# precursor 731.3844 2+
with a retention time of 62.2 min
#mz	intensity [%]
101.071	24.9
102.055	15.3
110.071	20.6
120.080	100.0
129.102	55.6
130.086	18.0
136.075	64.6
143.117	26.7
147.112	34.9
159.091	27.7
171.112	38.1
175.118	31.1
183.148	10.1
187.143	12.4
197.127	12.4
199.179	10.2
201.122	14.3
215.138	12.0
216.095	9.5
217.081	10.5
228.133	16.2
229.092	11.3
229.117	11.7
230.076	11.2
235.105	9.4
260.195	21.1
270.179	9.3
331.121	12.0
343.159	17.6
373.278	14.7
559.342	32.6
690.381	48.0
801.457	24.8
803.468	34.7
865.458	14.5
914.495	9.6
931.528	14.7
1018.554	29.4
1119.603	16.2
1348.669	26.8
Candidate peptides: {"IGGDTSQIMGELLK": 0.99}
Modifications: none
Mass error: -0.2 ppm
Intensity explained: 58%
Cleavages seen: 12 of 13
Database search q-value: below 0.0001
Protein: V-type proton ATPase subunit (PHATR_21030, B5Y3H8)
Species: Phaeodactylum tricornutum
Neutral mass: 1460.754 Da
Order not shown by the fragments: G10-E11
Interpreted peaks: 147.112 y(1), 260.195 y(2), 373.278 y(3), 559.342 y(5), 690.381 y(6), 803.468 y(7), 931.528 y(8), 1018.554 y(9), 1119.603 y(10), 1348.669 y(13), 171.112 b(2), 228.133 b(3), 343.159 b(4), 129.102 y(1)-H2O, 130.086 y(1)-NH3, 914.495 y(8)-NH3, 143.117 a(2), 216.095 int SQ, 217.081 int DT, 230.076 int GGD, 331.121 int GGDT, 101.071 immonium Q, 102.055 immonium E

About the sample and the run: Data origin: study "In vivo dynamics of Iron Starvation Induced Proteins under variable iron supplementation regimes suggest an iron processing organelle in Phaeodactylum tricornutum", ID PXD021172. Origin (species): Phaeodactylum tricornutum. The enzyme used for digestion was trypsin. The data come from Q Exactive Plus.